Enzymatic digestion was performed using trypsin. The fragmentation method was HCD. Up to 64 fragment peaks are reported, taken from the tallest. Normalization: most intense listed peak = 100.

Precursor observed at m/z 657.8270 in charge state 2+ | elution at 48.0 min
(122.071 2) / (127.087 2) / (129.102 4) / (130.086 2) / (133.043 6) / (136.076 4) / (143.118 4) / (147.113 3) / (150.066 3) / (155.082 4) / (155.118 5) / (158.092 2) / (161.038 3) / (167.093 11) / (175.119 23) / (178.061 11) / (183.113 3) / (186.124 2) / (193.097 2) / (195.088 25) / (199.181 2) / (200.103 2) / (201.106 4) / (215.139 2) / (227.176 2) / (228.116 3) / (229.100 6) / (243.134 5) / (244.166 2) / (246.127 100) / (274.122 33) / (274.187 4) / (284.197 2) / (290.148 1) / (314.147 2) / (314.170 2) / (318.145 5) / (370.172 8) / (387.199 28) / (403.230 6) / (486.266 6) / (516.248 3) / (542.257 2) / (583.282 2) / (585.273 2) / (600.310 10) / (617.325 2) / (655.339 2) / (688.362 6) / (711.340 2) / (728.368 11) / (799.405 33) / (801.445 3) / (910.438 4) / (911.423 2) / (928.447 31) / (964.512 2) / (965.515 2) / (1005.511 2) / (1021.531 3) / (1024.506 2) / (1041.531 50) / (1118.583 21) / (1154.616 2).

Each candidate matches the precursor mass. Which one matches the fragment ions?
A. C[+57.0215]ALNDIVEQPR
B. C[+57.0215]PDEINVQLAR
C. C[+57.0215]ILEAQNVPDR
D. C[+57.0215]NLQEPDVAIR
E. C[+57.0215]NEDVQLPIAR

C: C[+57.0215]ILEAQNVPDR. Counting the matched b and y ions gives 2 for A, 2 for B, 11 for C, 2 for D and 2 for E.

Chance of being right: 99%
Labelled peaks: a2 at 246.127, y9 at 1041.531, y7 at 799.405, b2 at 274.122, b8 at 928.447, y1 at 175.119, y6 at 728.368, y5 at 600.310, y3-NH3 at 370.172, a1 at 133.043, y4 at 486.266, internal LE at 243.134, b8-H2O at 910.438, b4 at 516.248, internal LE-CO at 215.139, b8-NH3 at 911.423, y6-NH3 at 711.340, internal IL-CO at 199.181, y1-NH3 at 158.092, internal LEA at 314.170, y10 at 1154.616, internal AQN at 314.147, y5-NH3 at 583.282, internal AQ at 200.103, y9-NH3 at 1024.506, internal IL at 227.176, y2 at 290.148